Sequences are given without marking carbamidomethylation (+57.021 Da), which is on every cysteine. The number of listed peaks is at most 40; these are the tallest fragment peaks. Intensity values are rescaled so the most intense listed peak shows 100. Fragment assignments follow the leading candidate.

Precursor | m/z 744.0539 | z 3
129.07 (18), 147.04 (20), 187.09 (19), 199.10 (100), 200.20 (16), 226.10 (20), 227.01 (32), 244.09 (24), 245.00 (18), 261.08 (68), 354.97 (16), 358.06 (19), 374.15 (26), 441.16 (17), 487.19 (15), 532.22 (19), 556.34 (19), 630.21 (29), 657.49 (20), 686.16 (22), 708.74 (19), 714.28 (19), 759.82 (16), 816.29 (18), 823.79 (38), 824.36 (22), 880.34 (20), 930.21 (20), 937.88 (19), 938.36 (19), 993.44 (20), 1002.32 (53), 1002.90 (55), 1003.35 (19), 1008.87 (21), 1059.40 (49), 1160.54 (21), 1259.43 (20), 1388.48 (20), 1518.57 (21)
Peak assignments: y1 +K = 147.04, y2 +N = 261.08, y3 +L = 374.15, y4 +L = 487.19, y7 +AEE = 816.29, y12 2+ = 708.74, y14 2+ +TE = 823.79, y15 2+ +L = 880.34, y16 2+ +D = 937.88, y17 2+ +E = 1002.90, y18 2+ +I = 1059.40, b2 +II = 227.01, y1-H2O = 129.07, y17-H2O 2+ = 993.44, a2 = 199.10, a5 = 556.34, y2-NH3 or y4 2+ = 244.09
Best candidate: IIEDLTELSRDEAEELLNK (confidence 0.99)
Elemental formula: C95H160N24O37 | Calculated mass: 2229.1376 Da | Share of listed intensity explained: 54% | Cleavages seen: 11 of 18 | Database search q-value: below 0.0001 | Organism: Trichodesmium erythraeum | Residues whose order the peaks leave open: T6-E7, L8-E12, A13-E15

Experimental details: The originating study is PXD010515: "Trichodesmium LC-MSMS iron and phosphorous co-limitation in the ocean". Sample origin: Trichodesmium erythraeum IMS101. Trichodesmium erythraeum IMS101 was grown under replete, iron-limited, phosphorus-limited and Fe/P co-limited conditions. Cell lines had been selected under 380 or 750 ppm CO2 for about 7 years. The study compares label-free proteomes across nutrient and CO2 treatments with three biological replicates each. Experimental condition: strain: IMS101. Cleaved with trypsin. Instrument for these spectra: Orbitrap Fusion. The fragment scans are low resolution (about ±0.5 m/z).